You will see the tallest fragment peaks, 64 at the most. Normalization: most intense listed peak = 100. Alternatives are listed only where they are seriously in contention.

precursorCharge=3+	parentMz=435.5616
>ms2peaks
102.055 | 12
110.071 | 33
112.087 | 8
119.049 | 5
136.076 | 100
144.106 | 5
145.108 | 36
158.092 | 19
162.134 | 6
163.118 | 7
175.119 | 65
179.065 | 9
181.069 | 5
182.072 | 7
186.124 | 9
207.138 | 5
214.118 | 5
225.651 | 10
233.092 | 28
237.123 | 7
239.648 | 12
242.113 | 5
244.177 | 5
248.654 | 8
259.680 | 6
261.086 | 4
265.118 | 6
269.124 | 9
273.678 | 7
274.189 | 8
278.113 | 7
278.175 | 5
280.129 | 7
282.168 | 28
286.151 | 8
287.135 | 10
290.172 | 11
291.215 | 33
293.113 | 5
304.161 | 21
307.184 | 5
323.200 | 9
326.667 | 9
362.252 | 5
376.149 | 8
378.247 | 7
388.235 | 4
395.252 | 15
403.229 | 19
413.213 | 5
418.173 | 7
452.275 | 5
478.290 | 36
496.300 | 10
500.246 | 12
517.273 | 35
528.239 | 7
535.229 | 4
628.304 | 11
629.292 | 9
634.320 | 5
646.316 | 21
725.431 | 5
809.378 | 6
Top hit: (itraq4)-HLTYENVER - 99%
Mods: an iTRAQ 4-plex tag on the N-terminus; Chemical formula: C54[13C]3H89N16[15N]O18; Monoisotopic mass: 1303.6642 Da; Mass error: -1.0 ppm; Bonds covered: 8 of 8; Measured neutral mass: 1303.663 Da; Residues whose order the peaks leave open: none
Peaks accounted for: y1 at 175.119; y2 at 304.161; y3 at 403.229; y4 at 517.273; y5 at 646.316; y6 at 809.378; b1 at 282.168; b2 at 395.252; b3 at 496.300; b3(2+) at 248.654; y1-NH3 at 158.092; y2-H2O at 286.151; y2-NH3 at 287.135; y4-NH3 at 500.246; y5-H2O at 628.304; y5-NH3 at 629.292; b3-H2O at 478.290; b3-H2O(2+) at 239.648; internal NV-CO at 186.124; internal NV at 214.118; internal TY-CO at 237.123; internal TY at 265.118; internal YE at 293.113; immonium E at 102.055; immonium H at 110.071; immonium R-NH3 at 112.087; immonium Y at 136.076; whole tag at 145.108

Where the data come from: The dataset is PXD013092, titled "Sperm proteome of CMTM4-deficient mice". The sample originates from Mus musculus. Experimental condition: material: sperm; itraq mix: Cmtm4 knockout and wild type. Peptides were produced with trypsin as the protease. Recorded on Q Exactive.